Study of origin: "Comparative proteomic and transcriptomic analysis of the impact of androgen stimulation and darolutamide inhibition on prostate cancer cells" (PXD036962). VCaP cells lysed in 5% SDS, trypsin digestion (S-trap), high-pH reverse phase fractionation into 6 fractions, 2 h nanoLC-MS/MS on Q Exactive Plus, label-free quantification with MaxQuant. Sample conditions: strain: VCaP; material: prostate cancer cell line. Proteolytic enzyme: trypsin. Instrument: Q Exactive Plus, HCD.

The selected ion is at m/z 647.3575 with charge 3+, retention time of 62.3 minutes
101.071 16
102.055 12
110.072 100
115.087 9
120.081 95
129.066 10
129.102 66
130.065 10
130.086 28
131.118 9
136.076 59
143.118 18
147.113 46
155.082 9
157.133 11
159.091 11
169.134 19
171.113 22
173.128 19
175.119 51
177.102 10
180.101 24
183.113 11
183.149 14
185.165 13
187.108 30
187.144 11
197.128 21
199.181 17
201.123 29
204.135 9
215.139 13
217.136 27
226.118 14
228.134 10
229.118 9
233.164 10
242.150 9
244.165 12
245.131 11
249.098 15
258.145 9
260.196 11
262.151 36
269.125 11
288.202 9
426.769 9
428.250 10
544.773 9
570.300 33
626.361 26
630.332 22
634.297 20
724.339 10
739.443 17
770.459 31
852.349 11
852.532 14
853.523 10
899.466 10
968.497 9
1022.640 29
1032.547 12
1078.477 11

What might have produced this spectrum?
1. RVLEQLIVAHFPM[Oxidation]QSR [99%]

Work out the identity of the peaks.
imm. Q 101.071, imm. E 102.055, imm. H 110.072, b2-NH3++ 120.081, y1+ 175.119, y2+ 262.151, y4++ 269.125, b7++ 426.769, y9++ 544.773, y5-CH4SO+ 570.300, b5+ 626.361, y5+ 634.297, b6+ 739.443, b7+ 852.532, b9+ 1022.640

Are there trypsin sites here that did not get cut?
1; cleavage was missed after R1.